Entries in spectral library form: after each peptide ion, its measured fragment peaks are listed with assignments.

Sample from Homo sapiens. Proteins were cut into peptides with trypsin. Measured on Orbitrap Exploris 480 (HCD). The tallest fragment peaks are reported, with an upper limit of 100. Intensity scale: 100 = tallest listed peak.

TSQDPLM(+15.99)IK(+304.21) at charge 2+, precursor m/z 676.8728
110.071:11; 116.070:5; 120.081:7; 136.075:5; 143.081:5;
155.081:3; 161.092:8 "a2"; 171.076:8 "b2-H2O"; 175.119:10; 180.101:4;
181.060:2; 183.149:25; 185.092:4; 188.102:3; 189.086:7 "b2";
197.128:2; 198.087:3; 199.071:2; 211.144:17; 213.087:6;
216.097:8; 226.082:6; 227.066:8; 230.170:15; 232.176:2;
233.132:5; 233.180:12; 244.092:21; 255.108:2; 261.126:7;
268.128:3; 294.180:4; 296.087:2; 299.134:7 "b3-H2O"; 305.214:19 "cleaved tag";
314.098:6; 323.224:16; 324.118:3; 326.169:4 "internal DPL"; 331.124:10 "internal SQD";
341.109:3; 356.222:8; 358.179:25 "internal PLM(+15.99)"; 362.235:3; 369.139:2;
370.136:2; 376.250:2; 380.764:3 "y4-CH4SO++"; 388.287:8; 390.303:4;
397.133:3; 404.281:2; 409.207:3; 412.765:5 "y4++"; 414.161:7 "b4-H2O";
418.297:6; 429.291:17 "y5-CH4SO++"; 432.171:13 "b4"; 437.202:4; 442.272:2;
443.268:3; 450.315:3; 451.319:100 "y1"; 461.290:26 "y5++"; 471.263:3 "internal PLM(+15.99)I";
473.206:6 "internal DPLM(+15.99)"; 485.188:11; 486.804:3 "y6-CH4SO++"; 487.185:84; 500.234:2;
509.303:2; 518.804:2 "y6++"; 544.331:4; 546.356:4; 548.370:3;
563.399:3; 564.403:70 "y2"; 573.827:3 "y7-H2O++"; 574.387:3; 620.417:2;
624.298:2 "b6-H2O"; 642.307:4 "b6"; 647.440:41 "y3-CH4SO"; 697.437:3; 711.438:40 "y3";
725.344:3 "b7-CH4SO"; 760.524:12 "y4-CH4SO"; 761.437:5; 789.340:2 "b7"; 805.509:3;
806.510:6 "y4-H2O"; 821.425:3; 824.522:13 "y4"; 857.576:45 "y5-CH4SO"; 921.574:26 "y5";
972.604:9 "y6-CH4SO"; 1036.604:6 "y6"; 1194.730:3; 1196.741:4; 1197.741:6
Confidence: confident, 99%

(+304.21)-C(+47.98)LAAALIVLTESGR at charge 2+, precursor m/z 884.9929
117.625:2; 125.518:2; 145.977:2; 158.092:1 "y1-NH3"; 175.118:4 "y1";
232.140:2 "y2"; 302.145:1 "y3-NH3"; 305.214:10 "cleaved tag"; 319.172:8 "y3"; 327.202:2 "internal LAAA";
347.252:4; 348.256:100; 369.249:1 "internal AALI"; 374.235:19; 397.280:1 "internal ALIV";
440.286:2; 448.214:3 "y4"; 455.205:2; 456.207:36 "b1"; 459.324:4;
468.317:1; 486.317:2; 487.319:62; 539.354:2; 541.297:6 "a2";
549.261:8 "y5"; 558.356:2; 568.288:1; 569.291:30 "b2"; 629.393:2;
640.328:19 "b3"; 645.319:1 "y6-NH3"; 652.438:1; 662.345:11 "y6"; 711.365:9 "b4";
744.387:1 "y7-NH3"; 761.414:16 "y7"; 782.402:5 "b5"; 834.998:1; 844.005:8;
874.497:16 "y8"; 987.581:20 "y9"; 1040.607:1 "y10-H2O"; 1058.618:40 "y10"; 1111.645:1 "y11-H2O";
1129.655:46 "y11"; 1156.665:1; 1182.683:2 "y12-H2O"; 1200.692:78 "y12"; 1295.766:1 "y13-H2O";
1313.777:47 "y13"; 1382.801:2; 1531.883:1
Confidence: fairly confident, 90%